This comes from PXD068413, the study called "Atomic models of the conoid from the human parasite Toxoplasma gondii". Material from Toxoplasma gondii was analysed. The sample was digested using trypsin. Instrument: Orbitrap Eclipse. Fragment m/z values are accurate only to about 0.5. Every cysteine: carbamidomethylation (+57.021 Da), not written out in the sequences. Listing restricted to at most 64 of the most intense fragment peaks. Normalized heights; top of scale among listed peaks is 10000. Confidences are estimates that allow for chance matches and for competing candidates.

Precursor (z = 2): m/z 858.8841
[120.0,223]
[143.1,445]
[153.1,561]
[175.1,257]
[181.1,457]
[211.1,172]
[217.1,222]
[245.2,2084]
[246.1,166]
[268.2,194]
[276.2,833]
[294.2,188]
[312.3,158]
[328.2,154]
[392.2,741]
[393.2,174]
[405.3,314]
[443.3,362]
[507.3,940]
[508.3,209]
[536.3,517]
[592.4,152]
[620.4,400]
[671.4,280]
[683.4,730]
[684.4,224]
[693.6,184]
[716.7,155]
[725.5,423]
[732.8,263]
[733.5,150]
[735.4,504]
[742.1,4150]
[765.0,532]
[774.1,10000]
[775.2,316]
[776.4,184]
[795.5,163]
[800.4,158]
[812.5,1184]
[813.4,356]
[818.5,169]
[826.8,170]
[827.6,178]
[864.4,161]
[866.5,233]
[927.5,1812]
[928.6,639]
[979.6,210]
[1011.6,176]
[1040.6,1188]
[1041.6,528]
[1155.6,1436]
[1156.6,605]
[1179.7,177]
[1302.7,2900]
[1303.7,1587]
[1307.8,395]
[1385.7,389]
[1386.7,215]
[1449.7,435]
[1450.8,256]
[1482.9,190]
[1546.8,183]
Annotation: 175.1 y1; 276.2 y2; 405.3 y3; 536.3 y4; 683.4 y5; 812.5 y6; 927.5 y7; 1040.6 y8; 1155.6 y9; 1302.7 y10; 1449.7 y11; 725.5 y11^2; 774.1 y12^2; 765.0 y12-H2O^2; 153.1 b2-H2O; 143.1 a2; 684.4 y5 isotope; 813.4 y6 isotope; 928.6 y7 isotope; 1041.6 y8 isotope; 1156.6 y9 isotope; 1303.7 y10 isotope; 1450.8 y11 isotope
Sequences that fit:
1. GLPM[+15.9949]FDLDEFMETR [confident]
Modifications: oxidation on M4; Elemental formula: C75H113N17O25S2; Matched intensity: 63%; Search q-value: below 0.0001; Protein's organism: Toxoplasma gondii